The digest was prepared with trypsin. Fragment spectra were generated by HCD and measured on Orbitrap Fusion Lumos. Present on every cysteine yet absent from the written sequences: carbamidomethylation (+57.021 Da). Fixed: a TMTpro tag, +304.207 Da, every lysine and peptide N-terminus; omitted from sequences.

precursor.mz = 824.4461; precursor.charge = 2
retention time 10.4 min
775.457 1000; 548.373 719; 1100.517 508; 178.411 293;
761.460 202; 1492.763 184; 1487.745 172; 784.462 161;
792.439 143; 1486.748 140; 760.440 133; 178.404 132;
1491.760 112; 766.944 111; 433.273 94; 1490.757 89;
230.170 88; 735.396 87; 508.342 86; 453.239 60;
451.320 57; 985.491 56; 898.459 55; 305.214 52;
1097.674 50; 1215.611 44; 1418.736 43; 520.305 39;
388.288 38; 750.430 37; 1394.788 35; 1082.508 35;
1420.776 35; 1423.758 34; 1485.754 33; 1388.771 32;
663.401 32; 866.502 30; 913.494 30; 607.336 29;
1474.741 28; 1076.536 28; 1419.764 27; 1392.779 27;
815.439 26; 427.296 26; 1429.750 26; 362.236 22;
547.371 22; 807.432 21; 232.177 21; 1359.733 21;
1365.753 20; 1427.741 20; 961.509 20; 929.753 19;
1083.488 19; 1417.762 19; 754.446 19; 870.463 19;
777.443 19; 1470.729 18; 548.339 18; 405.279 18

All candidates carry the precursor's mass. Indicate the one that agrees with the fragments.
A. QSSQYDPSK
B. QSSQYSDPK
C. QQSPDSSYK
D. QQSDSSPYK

QSSQYSDPK, candidate B.

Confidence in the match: 0.99
Matched peaks: y2 (548.373); b7 (1100.517); b1 (433.273); b4 (735.396); y1 (451.320); b6 (985.491); b5 (898.459); whole tag (305.214); y8 (1215.611); b2 (520.305); y4 (750.430); b7-18 (1082.508); y3 (663.401); y5 (913.494); b3 (607.336); precursor-18^2+ (815.439); b7-17 (1083.488); a5 (870.463); a1 (405.279)